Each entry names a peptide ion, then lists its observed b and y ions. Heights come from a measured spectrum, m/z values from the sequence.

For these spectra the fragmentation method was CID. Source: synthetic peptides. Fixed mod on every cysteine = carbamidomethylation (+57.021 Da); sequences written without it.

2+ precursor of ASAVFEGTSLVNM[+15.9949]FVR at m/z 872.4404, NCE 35
274.187|3 [y2]
329.182|4 [b4]
421.256|14 [y3]
476.250|5 [b5]
491.263|1 [y8 2+]
568.291|12 [y4]
570.298|1 [y10 2+]
605.293|12 [b6]
662.314|4 [b7]
682.334|100 [y5]
708.353|20 [y12 2+]
763.362|11 [b8]
781.403|73 [y6]
793.406|3 [y14 2+]
850.394|13 [b9]
894.487|32 [y7]
963.478|16 [b10]
981.519|44 [y8]
1062.547|37 [b11]
1082.566|17 [y9]
1139.588|59 [y10]
1176.589|7 [b12]
1268.630|28 [y11]
1323.625|11 [b13]
1415.699|23 [y12]
1470.693|5 [b14]
1514.767|1 [y13]
1569.762|18 [b15]
1585.804|1 [y14]

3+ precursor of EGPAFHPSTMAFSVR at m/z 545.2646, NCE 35
175.119|2 [y1]
181.113|1 [y3 2+]
187.071|1 [b2]
254.648|13 [y4 2+]
274.187|6 [y2]
284.124|1 [b3]
290.166|13 [y5 2+]
320.148|1 [b6 2+]
355.161|1 [b4]
355.686|14 [y6 2+]
361.219|34 [y3]
368.674|1 [b7 2+]
406.210|2 [y7 2+]
412.190|1 [b8 2+]
449.726|1 [y8 2+]
498.253|6 [y9 2+]
502.230|1 [b5]
508.288|100 [y4]
528.234|8 [b10 2+]
563.753|12 [b11 2+]
566.782|28 [y10 2+]
579.325|62 [y5]
637.287|1 [b12 2+]
639.289|6 [b6]
640.316|52 [y11 2+]
675.835|18 [y12 2+]
680.803|1 [b13 2+]
710.365|10 [y6]
730.337|1 [b14 2+]
752.872|1 [y14 2+]
811.413|2 [y7]
823.373|1 [b8]
898.445|1 [y8]
924.421|1 [b9]
995.498|1 [y9]
1126.499|1 [b11]

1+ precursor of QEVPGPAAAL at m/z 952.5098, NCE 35
357.177|1 [b3]
442.266|4 [y5]
454.230|1 [b4]
499.287|1 [y6]
511.251|1 [b5]
596.340|100 [y7]
608.304|1 [b6]
679.341|2 [b7]
695.409|8 [y8]
750.378|7 [b8]
821.415|17 [b9]
824.451|1 [y9]

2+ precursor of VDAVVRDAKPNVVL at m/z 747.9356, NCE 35
215.103|2 [b2]
231.170|1 [y2]
286.140|12 [b3]
330.239|1 [y3]
378.206|1 [b7 2+]
385.208|9 [b4]
428.250|1 [y8 2+]
444.282|1 [y4]
477.772|1 [b9 2+]
484.277|2 [b5]
506.301|1 [y9 2+]
526.298|3 [b10 2+]
541.334|37 [y5]
555.835|2 [y10 2+]
583.320|6 [b11 2+]
605.369|1 [y11 2+]
632.854|21 [b12 2+]
640.888|78 [y12 2+]
669.429|7 [y6]
682.388|55 [b13 2+]
698.401|3 [y13 2+]
740.466|15 [y7]
755.405|23 [b7]
826.442|43 [b8]
855.493|3 [y8]
954.537|100 [b9]
1011.595|3 [y9]
1051.589|3 [b10]
1110.663|3 [y10]
1165.632|3 [b11]
1209.731|1 [y11]
1264.701|2 [b12]
1280.769|1 [y12]
1363.769|1 [b13]

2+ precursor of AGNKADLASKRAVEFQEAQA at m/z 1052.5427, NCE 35
371.204|4 [b4]
418.193|1 [y4]
442.241|6 [b5]
546.252|4 [y5]
557.268|27 [b6]
592.331|1 [b12 2+]
638.836|1 [y11 2+]
641.865|5 [b13 2+]
670.352|14 [b7]
682.352|1 [y12 2+]
693.320|7 [y6]
706.386|4 [b14 2+]
717.870|2 [y13 2+]
741.389|14 [b8]
774.412|2 [y14 2+]
779.920|2 [b15 2+]
822.363|4 [y7]
828.421|5 [b9]
843.950|17 [b16 2+]
867.444|3 [y16 2+]
908.471|76 [b17 2+]
921.431|5 [y8]
931.492|13 [y17 2+]
943.990|94 [b18 2+]
956.516|14 [b10]
988.513|70 [y18 2+]
992.468|5 [y9]
1008.019|100 [b19 2+]
1017.024|20 [y19 2+]
1112.617|13 [b11]
1148.569|28 [y10]
1183.654|8 [b12]
1276.664|8 [y11]
1282.723|35 [b13]
1363.696|26 [y12]
1411.765|40 [b14]
1434.734|17 [y13]
1547.818|42 [y14]
1558.834|17 [b15]
1662.845|9 [y15]
1686.892|7 [b16]
1733.882|7 [y16]
1886.972|1 [b18]

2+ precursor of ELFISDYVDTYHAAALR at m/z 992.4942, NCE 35
288.203|1 [y2]
359.240|9 [y3]
390.202|13 [b3]
430.277|17 [y4]
451.746|1 [y8 2+]
501.314|25 [y5]
503.286|5 [b4]
509.259|2 [y9 2+]
558.793|1 [y10 2+]
590.318|3 [b5]
638.373|59 [y6]
640.325|11 [y11 2+]
697.839|4 [y12 2+]
705.345|8 [b6]
741.355|31 [y13 2+]
742.341|5 [b12 2+]
777.859|1 [b13 2+]
801.437|33 [y7]
813.378|1 [b14 2+]
848.896|2 [b15 2+]
868.409|14 [b7]
902.484|62 [y8]
905.438|1 [b16 2+]
927.973|5 [y16 2+]
967.477|18 [b8]
1017.511|100 [y9]
1082.504|10 [b9]
1116.580|63 [y10]
1183.552|5 [b10]
1279.643|54 [y11]
1346.615|5 [b11]
1394.670|37 [y12]
1481.702|85 [y13]
1483.674|26 [b12]
1554.711|13 [b13]
1594.786|10 [y14]
1625.748|9 [b14]
1696.785|6 [b15]
1741.854|1 [y15]
1809.869|9 [b16]

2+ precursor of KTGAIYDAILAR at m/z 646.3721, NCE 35
230.150|9 [b2]
246.156|3 [y2]
287.171|4 [b3]
317.682|1 [b6 2+]
358.208|6 [b4]
359.240|9 [y3]
375.195|1 [b7 2+]
411.229|1 [y7 2+]
467.771|1 [y8 2+]
471.293|15 [b5]
472.324|10 [y4]
503.290|1 [y9 2+]
523.798|1 [b10 2+]
531.801|1 [y10 2+]
543.361|61 [y5]
559.316|1 [b11 2+]
582.325|3 [y11 2+]
634.356|8 [b6]
658.388|27 [y6]
749.383|31 [b7]
820.420|3 [b8]
821.452|100 [y7]
933.504|8 [b9]
934.536|47 [y8]
1005.573|11 [y9]
1046.588|4 [b10]
1062.594|69 [y10]
1117.625|6 [b11]
1163.642|85 [y11]

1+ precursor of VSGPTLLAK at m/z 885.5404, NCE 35
331.234|18 [y3]
341.182|6 [b4]
442.230|4 [b5]
444.318|23 [y4]
545.366|3 [y5]
555.314|34 [b6]
642.419|36 [y6]
668.398|77 [b7]
699.440|100 [y7]
739.435|68 [b8]
786.472|29 [y8]

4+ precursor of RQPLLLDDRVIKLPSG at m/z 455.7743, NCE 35
143.087|1 [b2 2+]
191.614|5 [b3 2+]
248.156|14 [b4 2+]
251.155|1 [y5 2+]
260.124|1 [y3]
285.167|17 [b2]
290.524|1 [y8 3+]
304.698|18 [b5 2+]
307.697|1 [y6 2+]
357.231|1 [y7 2+]
361.240|13 [b6 2+]
367.208|1 [y10 3+]
369.880|1 [b9 3+]
373.208|1 [y4]
382.220|1 [b3]
402.903|1 [b10 3+]
404.903|28 [y11 3+]
418.753|3 [b7 2+]
435.282|1 [y8 2+]
440.598|1 [b11 3+]
442.598|11 [y12 3+]
476.267|1 [b8 2+]
480.292|1 [y13 3+]
492.795|8 [y9 2+]
495.304|21 [b4]
501.303|1 [y5]
512.643|1 [y14 3+]
520.991|1 [b13 3+]
550.309|38 [y10 2+]
553.342|1 [b14 3+]
554.317|1 [b9 2+]
555.330|1 [y15 3+]
582.353|2 [b15 3+]
603.851|1 [b10 2+]
606.851|100 [y11 2+]
608.388|19 [b5]
614.387|1 [y6]
663.393|82 [y12 2+]
713.456|1 [y7]
719.935|1 [y13 2+]
721.472|1 [b6]
724.441|1 [b12 2+]
768.461|1 [y14 2+]

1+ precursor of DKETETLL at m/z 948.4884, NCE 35
346.234|1 [y3]
373.172|3 [b3]
474.219|4 [b4]
475.276|1 [y4]
576.324|1 [y5]
603.262|14 [b5]
704.310|15 [b6]
705.367|1 [y6]
817.394|100 [b7]
833.461|10 [y7]

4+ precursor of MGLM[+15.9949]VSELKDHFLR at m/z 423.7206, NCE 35
175.119|4 [y1]
189.069|9 [b2]
191.448|1 [y4 3+]
218.139|7 [y3 2+]
272.489|1 [y6 3+]
286.669|8 [y4 2+]
288.203|13 [y2]
302.153|5 [b3]
344.182|4 [y5 2+]
353.198|25 [y8 3+]
408.230|75 [y6 2+]
415.231|35 [y10 3+]
435.271|15 [y3]
449.189|12 [b4]
464.772|100 [y7 2+]
468.893|2 [b12 3+]
506.588|4 [b13 3+]
548.257|11 [b5]
560.772|5 [b10 2+]
572.809|71 [y9 2+]
622.343|26 [y10 2+]
629.302|12 [b11 2+]
635.289|1 [b6]
687.357|10 [y5]
695.861|62 [y11 2+]
702.836|1 [b12 2+]
759.378|1 [b13 2+]
764.332|4 [b7]
815.452|1 [y6]
877.416|1 [b8]
928.536|1 [y7]
1057.579|1 [y8]
1120.538|1 [b10]
1144.611|1 [y9]

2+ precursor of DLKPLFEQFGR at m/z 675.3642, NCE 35
229.118|1 [b2]
232.140|1 [y2]
357.213|1 [b3]
379.209|1 [y3]
392.193|1 [y6 2+]
454.266|1 [b4]
486.263|1 [b8 2+]
497.261|7 [y8 2+]
507.267|3 [y4]
561.309|24 [y9 2+]
567.350|1 [b5]
588.308|1 [b10 2+]
617.851|33 [y10 2+]
636.310|3 [y5]
714.419|1 [b6]
783.378|5 [y6]
843.461|2 [b7]
896.462|2 [y7]
971.520|1 [b8]
993.515|100 [y8]
1118.588|1 [b9]
1121.610|1 [y9]
1175.609|1 [b10]

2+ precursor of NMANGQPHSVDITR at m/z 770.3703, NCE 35
246.091|3 [b2]
276.167|2 [y2]
317.128|4 [b3]
389.251|10 [y3]
414.222|1 [y7 2+]
431.171|3 [b4]
462.749|1 [y8 2+]
469.201|1 [b9 2+]
488.192|3 [b5]
504.278|9 [y4]
526.778|1 [y9 2+]
555.289|2 [y10 2+]
603.346|7 [y5]
612.310|8 [y11 2+]
616.251|7 [b6]
632.791|1 [b12 2+]
647.829|20 [y12 2+]
683.314|1 [b13 2+]
690.378|13 [y6]
713.304|5 [b7]
713.349|5 [y13 2+]
827.437|5 [y7]
850.362|6 [b8]
924.490|100 [y8]
937.394|3 [b9]
1036.463|6 [b10]
1052.548|3 [y9]
1109.570|11 [y10]
1151.490|10 [b11]
1223.613|10 [y11]
1264.574|3 [b12]
1294.650|5 [y12]
1365.622|2 [b13]